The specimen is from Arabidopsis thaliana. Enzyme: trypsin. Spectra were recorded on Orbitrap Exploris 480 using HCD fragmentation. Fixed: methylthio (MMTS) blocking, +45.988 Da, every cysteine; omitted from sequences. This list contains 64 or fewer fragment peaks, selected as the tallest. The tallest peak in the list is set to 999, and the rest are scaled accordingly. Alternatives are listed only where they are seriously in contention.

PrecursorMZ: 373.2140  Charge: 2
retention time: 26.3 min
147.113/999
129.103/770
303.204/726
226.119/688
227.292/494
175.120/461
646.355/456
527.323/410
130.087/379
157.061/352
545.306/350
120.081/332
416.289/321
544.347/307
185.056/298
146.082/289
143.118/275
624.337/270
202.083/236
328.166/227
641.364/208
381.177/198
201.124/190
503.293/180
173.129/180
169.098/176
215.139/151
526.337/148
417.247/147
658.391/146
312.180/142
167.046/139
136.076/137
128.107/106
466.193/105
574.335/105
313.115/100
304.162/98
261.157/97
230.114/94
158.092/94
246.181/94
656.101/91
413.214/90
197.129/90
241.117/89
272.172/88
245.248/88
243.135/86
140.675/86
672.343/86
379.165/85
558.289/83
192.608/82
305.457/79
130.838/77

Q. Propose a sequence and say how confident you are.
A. SNQLGVK - very high

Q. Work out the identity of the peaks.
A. 129.103 is y1-H2O, 130.087 is y1-NH3, 147.113 is y1, 185.056 is b2-NH3, 202.083 is b2, 246.181 is y2, 303.204 is y3, 313.115 is b3-NH3, 413.214 is int NQLG, 416.289 is y4, 527.323 is y5-NH3, 544.347 is y5, 641.364 is y6-NH3, 658.391 is y6